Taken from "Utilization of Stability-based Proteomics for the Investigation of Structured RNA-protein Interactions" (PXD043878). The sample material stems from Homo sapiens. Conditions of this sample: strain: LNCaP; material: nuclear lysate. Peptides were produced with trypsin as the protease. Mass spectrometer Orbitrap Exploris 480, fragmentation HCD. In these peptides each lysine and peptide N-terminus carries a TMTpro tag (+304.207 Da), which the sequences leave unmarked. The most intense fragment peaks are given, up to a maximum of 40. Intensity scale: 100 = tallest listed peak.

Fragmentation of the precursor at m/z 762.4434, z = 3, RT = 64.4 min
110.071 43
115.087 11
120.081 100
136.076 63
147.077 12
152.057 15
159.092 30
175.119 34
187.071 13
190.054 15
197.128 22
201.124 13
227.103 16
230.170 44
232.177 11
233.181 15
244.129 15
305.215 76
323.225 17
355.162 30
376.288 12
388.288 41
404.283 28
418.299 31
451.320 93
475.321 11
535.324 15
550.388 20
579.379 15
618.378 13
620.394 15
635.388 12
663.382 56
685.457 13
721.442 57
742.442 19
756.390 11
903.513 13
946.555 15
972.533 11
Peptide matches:
#1 TTITPEQLEILYQK, probability 90%
Elemental formula: C92[13C]14H175N19[15N]4O31
Precursor error: -4.0 ppm
Explained intensity: 33%
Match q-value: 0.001
Neutral mass: 2284.308 Da
Labelled peaks: 136.076: immonium Y; 305.215: whole tag; 355.162: internal PEQ; 451.320: y1; 579.379: y2; 620.394: b3; 721.442: b4; 742.442: y3